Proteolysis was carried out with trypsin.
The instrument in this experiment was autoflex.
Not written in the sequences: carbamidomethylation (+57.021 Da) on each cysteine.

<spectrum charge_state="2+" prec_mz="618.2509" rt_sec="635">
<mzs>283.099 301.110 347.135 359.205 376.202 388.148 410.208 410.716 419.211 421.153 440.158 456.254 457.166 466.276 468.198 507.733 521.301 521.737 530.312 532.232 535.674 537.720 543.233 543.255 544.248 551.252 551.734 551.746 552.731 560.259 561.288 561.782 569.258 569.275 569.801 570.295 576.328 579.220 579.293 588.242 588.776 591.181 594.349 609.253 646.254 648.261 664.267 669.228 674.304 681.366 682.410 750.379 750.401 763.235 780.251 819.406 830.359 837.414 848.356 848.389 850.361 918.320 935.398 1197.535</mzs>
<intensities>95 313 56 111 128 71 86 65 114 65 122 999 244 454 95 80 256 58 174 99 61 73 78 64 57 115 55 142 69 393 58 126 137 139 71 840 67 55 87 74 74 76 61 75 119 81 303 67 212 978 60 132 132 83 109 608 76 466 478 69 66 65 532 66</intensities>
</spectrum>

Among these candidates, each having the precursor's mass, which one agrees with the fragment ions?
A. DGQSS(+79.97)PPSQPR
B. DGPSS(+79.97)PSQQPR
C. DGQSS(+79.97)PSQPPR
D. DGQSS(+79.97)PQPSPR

DGQSS(+79.97)PQPSPR, labeled D.

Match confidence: 99%
Peak annotations: 283.099 b3-H2O, 301.110 b3, 359.205 y3, 388.148 b4, 419.211 y8-H3PO4^2, 456.254 y4, 457.166 b5-H3PO4, 468.198 y8^2, 532.232 y9^2, 551.734 y10-H2O^2, 569.275 precursor-H3PO4^2, 609.253 precursor-H2O^2, 681.366 y6, 750.379 y7-H3PO4, 763.235 b7-NH3, 780.251 b7, 830.359 y7-H2O, 837.414 y8-H3PO4, 848.356 y7, 935.398 y8